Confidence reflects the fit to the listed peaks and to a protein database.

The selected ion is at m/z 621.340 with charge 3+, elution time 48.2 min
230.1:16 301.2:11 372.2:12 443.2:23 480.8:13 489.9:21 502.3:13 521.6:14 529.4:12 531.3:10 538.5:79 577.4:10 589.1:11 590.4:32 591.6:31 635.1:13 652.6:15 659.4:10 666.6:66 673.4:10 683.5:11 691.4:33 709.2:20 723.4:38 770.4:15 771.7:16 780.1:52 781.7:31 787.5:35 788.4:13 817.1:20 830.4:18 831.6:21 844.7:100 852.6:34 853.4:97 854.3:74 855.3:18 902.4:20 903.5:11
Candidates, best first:
* (tmt)-AAAFTIRDQQLNER (confidence 0.99)
Mods: a TMT 6/10/11-plex tag on the N-terminus | Calculated mass: 1861.0009 Da | Share of listed intensity explained: 56% | Bonds covered: 11 of 13 | Source protein: Cilia- and flagella-associated protein 45 (PECAL_5P09020, A0A8J2SPE8) | Precursor neutral mass: 1860.998 Da | Order not fixed by the main ion series: A3-F4, I6-R7
Fragment ions: b1 at 301.2, b2 at 372.2, b7++ at 480.8, b8-H2O++ at 529.4, y4 at 531.3, b8++ at 538.5, y9-H2O++ at 577.4, b4 at 590.4, y5 at 659.4, b10++ at 666.6, b5-H2O at 673.4, b5 at 691.4, b11++ at 723.4, y6-NH3 at 770.4, b12++ at 780.1, y13++ at 781.7, y6 at 787.5, y6 13C at 788.4, b13++ at 844.7, y7 at 902.4, y7 13C at 903.5

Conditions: Biological source: Pelagomonas calceolata. Cell pellets lysed, proteins reduced, alkylated, trypsin digested, C18 desalted, TMT10plex labelled with pooled reference channels, five sets fractionated by high-pH C18 and analysed on an LTQ Orbitrap Velos. Sample details: strain: CCMP1756; material: cells; medium: Aquil synthetic seawater; mixed conditions: iron replete, deplete and resupply at high and low light, day and night, plus pooled reference; fraction: 10. Proteolysis: trypsin. Mass spectrometer: LTQ Orbitrap Velos. Fragmentation method: CID. Fragments were measured at unit resolution, so match them within 0.5 m/z.